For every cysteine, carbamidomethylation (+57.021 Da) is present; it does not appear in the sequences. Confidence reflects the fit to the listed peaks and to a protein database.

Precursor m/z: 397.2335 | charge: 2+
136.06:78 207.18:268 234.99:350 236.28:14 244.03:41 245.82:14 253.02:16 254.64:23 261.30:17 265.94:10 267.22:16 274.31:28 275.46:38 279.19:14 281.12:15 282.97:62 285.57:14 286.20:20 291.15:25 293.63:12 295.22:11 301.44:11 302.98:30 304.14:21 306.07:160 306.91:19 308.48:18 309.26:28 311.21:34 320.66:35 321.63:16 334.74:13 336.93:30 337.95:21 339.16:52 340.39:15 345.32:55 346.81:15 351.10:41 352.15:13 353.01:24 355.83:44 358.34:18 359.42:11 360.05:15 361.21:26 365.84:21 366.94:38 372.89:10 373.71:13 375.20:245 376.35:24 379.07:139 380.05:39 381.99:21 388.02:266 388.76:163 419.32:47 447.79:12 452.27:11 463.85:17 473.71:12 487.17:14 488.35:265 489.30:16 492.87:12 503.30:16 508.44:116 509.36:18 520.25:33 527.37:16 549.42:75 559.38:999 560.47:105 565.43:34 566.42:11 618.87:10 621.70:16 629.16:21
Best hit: AYAITVR (good, 95%)
Mods: none; Molecular formula: C36H60N10O10; Explained intensity: 61%; Cleavages seen: 4 of 6; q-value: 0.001; Protein's organism: Trypanosoma brucei
Fragment annotation:
mz,ion
559.38,y5
234.99,b2
207.18,a2
388.02,prec-H2O++
488.35,y4
375.20,y3
306.07,b3
560.47,y5 isotope
136.06,imm(Y)
419.32,b4
520.25,b5
274.31,y2
376.35,y3 isotope
489.30,y4 isotope

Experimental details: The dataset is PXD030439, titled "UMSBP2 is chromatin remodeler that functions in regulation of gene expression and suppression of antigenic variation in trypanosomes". The sample derives from Trypanosoma brucei. Conditions of this sample: material: cell lysate; treatment: affinity pull-down with TbUMSBP2 bait; extract: high-salt eluate, SDS-PAGE gel band, tryptic digest. The digestion used trypsin. Fragmentation was carried out by CID, with LTQ Orbitrap as the instrument. Fragment masses are of low resolution, good to about 0.5 m/z.